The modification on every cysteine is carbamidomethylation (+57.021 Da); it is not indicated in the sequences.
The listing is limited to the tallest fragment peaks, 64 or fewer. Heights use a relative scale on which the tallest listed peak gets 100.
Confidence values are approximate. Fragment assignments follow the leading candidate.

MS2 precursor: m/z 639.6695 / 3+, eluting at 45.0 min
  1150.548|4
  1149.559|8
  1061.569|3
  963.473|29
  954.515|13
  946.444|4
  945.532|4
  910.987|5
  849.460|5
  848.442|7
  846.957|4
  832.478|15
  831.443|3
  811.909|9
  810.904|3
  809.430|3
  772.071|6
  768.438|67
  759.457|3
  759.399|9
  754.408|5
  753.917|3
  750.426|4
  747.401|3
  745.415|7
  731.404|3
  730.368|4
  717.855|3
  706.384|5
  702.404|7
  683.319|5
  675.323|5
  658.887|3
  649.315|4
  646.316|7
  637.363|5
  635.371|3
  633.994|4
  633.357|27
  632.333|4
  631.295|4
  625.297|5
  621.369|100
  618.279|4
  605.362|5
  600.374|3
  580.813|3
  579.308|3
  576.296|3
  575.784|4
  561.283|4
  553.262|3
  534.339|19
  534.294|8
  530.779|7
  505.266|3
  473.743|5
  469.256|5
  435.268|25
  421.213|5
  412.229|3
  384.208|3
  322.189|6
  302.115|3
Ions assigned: 322.189 (y2 +FR) | 435.268 (y3 +L) | 534.339 (y4 +V) | 621.369 (y5 +S) | 768.438 (y6 +F) | 954.515 (y7 +W) | 421.213 (b3 +KYE) | 534.294 (b4 +L) | 633.357 (b5 +V) | 747.401 (b6 +N) | 848.442 (b7 +T) | 963.473 (b8 +D) | 1149.559 (b9 +W) | 750.426 (y6-H2O) | 469.256 (y7-NH3++) | 730.368 (b6-NH3) | 946.444 (b8-NH3) | 683.319 (b11-H2O++) | 605.362 (a5) | 633.994 (precursor-NH3+++) | 302.115 (internal DW) | 505.266 (internal YELV)
Interpretation: KYELVNTDWFSVLFR
Confidence: 0.99
Theoretical neutral mass: 1915.9832 Da; Error: +1.8 ppm; Share of listed intensity explained: 64%; Bond coverage: 11 of 14; Observed mass: 1915.987 Da

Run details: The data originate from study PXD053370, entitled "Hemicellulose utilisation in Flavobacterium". The specimen is from Flavobacterium sp. F52. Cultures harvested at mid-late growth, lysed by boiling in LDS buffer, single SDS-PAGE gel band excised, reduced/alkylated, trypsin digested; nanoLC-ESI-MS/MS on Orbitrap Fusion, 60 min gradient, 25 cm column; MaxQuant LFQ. Recorded for this sample: strain: DSM2064 (UW101); material: whole cells; medium: minimal A medium with xyloglucan. For digestion, trypsin was used. Spectra were acquired on Orbitrap Fusion.